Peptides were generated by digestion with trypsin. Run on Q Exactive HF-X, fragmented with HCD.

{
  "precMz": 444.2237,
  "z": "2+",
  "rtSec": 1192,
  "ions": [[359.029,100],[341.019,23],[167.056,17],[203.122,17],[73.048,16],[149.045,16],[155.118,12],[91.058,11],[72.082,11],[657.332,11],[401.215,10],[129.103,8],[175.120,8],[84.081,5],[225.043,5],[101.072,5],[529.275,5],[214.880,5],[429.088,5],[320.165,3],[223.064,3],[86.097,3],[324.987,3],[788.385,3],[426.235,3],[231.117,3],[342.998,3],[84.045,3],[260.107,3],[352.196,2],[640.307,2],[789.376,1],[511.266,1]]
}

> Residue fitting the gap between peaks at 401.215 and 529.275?
Observed 128.060, residue mass 128.059, matched to glutamine (Q).

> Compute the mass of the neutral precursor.
886.433 Da; that is (m/z − 1.00728) times 2.

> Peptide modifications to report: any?
No.

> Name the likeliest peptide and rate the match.
- VMQQPER - very high, 99%

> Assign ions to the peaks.
y1 = 175.12; y3 = 401.22; y4 = 529.28; y5 = 657.33; b2 = 231.12; y4-H2O = 511.27; y5-NH3 = 640.31; y5-H2O(2+) = 320.17; a2 = 203.12; Imm-V = 72.08; Imm-E-H2O = 84.05; Imm-Q = 101.07

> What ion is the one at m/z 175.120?
That's y1 at m/z 175.120, in other words the last residue (R), charge 1+.